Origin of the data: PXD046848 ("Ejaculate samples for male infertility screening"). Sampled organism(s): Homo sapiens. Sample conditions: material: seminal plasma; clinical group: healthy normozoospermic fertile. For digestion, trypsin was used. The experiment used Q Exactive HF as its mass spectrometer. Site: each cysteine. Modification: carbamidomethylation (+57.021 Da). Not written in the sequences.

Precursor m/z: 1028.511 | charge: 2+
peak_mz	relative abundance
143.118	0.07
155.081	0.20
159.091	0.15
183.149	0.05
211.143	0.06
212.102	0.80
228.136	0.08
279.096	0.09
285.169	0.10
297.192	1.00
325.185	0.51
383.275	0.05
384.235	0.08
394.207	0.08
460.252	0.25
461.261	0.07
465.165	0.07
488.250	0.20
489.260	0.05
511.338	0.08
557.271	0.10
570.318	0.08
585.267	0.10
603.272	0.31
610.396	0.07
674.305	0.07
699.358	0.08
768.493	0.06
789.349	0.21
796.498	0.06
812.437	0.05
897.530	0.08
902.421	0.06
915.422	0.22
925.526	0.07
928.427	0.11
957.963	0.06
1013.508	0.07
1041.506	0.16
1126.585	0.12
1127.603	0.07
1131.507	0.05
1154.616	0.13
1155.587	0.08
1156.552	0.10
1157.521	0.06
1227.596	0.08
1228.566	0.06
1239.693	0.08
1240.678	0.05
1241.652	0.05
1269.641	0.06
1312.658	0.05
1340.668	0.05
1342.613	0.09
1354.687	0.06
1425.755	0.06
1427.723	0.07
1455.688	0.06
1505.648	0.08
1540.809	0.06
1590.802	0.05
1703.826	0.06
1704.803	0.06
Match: no confident match
Observed mass: 2055.007 Da